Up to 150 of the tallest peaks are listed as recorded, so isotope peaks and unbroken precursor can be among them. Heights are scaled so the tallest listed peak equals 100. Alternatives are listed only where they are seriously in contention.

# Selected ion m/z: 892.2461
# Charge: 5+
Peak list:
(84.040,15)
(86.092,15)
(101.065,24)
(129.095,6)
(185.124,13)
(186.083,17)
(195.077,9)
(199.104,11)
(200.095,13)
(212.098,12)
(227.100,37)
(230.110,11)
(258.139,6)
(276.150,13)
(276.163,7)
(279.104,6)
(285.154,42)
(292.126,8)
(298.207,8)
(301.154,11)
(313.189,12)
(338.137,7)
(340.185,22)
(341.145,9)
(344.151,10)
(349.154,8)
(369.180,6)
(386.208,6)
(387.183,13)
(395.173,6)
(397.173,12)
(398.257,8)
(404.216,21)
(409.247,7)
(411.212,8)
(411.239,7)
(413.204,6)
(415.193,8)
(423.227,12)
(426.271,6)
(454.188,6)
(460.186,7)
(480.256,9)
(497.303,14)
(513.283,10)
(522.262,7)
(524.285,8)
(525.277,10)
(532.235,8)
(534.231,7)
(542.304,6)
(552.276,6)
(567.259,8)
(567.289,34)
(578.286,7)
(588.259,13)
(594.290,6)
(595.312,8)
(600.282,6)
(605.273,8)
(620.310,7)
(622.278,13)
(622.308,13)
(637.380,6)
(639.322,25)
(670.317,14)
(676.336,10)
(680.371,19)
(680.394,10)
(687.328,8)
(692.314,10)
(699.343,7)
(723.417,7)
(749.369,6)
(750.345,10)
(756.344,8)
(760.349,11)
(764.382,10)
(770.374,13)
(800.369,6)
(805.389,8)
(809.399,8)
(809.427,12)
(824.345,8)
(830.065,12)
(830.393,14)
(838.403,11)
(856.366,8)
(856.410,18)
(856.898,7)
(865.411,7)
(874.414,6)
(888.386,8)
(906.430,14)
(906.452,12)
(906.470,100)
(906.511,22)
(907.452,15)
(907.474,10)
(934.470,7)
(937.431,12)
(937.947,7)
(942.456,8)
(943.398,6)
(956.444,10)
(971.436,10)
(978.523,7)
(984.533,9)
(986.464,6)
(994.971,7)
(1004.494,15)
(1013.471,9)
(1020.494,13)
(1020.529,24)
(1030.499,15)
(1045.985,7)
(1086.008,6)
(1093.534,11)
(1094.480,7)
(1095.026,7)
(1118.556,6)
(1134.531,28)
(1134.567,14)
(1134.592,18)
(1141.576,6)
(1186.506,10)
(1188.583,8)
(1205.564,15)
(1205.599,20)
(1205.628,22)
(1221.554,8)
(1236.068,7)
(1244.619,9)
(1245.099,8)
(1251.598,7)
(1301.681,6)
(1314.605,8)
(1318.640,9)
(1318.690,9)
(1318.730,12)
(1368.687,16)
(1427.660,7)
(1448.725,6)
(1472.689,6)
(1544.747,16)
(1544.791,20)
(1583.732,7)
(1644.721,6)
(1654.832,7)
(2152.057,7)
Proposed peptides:
1. VGQIDGEAWHQFSQQYNAQTQALLAQPEIANNPELYQEK: 90%
Chemical formula: C197H294N54O65 | Error: +13.0 ppm | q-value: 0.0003 | Protein: Protein YdgA (ydgA, P77804) | Position in protein: 299-337 | Taxon: Escherichia coli | Stretches of unproven order: V1-Q3, I4-A8, H10-Q11, F12-Q14, Y16-Q19, T20-Q26, P27-E28, L35-Y36, E38-K39
What each peak is:
258.139	y(2)-H2O
276.150	y(2)
285.154	b(3)
386.208	y(3)-H2O
387.183	y(3)-NH3
404.216	y(3)
552.276	b(6)-H2O
594.290	y(10)-H2O^2
680.371	y(5)
764.382	y(13)-NH3^2
770.374	b(8)
809.399	y(6)
856.410	b(15)^2
906.452	y(7)
956.444	b(9)
1020.494	y(8)
1094.480	b(19)^2
1134.531	y(9)
1205.564	y(10)
1221.554	b(11)
1236.068	b(22)-NH3^2
1318.640	y(11)
1544.747	y(13)
1583.732	b(14)
2152.057	y(19)-NH3

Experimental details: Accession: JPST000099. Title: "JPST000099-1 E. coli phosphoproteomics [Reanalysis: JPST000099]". The biological material was derived from Escherichia coli. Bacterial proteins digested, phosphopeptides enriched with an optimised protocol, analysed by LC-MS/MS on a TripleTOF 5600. Sample details: extract: phosphopeptide enrichment. The proteins had been digested by trypsin. Data acquired on TripleTOF 5600.